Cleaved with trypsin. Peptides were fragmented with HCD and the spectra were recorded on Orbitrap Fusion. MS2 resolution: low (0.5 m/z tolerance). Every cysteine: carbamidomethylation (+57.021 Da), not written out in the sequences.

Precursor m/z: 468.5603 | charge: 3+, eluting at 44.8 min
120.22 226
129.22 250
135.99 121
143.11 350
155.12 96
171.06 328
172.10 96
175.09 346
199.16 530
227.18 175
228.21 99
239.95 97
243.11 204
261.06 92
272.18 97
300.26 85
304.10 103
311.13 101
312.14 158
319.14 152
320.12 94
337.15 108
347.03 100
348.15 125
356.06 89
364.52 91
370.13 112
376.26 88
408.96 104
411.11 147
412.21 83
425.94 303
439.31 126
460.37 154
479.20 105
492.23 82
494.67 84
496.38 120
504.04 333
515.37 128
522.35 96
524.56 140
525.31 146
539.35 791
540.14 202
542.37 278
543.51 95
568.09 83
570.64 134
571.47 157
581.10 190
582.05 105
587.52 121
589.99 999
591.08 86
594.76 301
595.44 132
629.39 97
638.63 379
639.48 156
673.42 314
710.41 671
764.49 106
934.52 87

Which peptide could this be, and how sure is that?
AGNLGGGGFMMVHR
Certainty: 99%
Also possible: -

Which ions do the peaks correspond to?
120.22 [imm(F)]; 129.22 [b2]; 175.09 [y1]; 243.11 [b3]; 312.14 [y2]; 356.06 [b4]; 411.11 [y3]; 425.94 [y12+++]; 439.31 [y7++]; 496.38 [y9++]; 542.37 [y4]; 543.51 [y4 isotope]; 638.63 [y12++]; 673.42 [y5]; 934.52 [y8]

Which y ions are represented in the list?
y1, y2, y3, y4, y5, y7, y8, y9 and y12.

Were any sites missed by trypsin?
No, none.